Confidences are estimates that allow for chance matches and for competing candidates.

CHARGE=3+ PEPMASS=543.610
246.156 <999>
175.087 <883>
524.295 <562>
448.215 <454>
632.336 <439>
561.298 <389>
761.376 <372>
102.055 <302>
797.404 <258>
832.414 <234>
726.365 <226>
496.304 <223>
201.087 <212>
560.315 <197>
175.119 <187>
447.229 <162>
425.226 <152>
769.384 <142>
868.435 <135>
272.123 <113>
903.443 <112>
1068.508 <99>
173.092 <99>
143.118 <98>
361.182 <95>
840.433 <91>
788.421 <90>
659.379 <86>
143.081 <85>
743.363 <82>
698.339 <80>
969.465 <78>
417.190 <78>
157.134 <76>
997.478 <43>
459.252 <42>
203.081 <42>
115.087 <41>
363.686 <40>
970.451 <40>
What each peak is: -
Putative peptide: no peptide assigned

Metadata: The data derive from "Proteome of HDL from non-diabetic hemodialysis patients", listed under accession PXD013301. Biological source: Homo sapiens. Protease: trypsin. The instrument in this experiment was Q Exactive.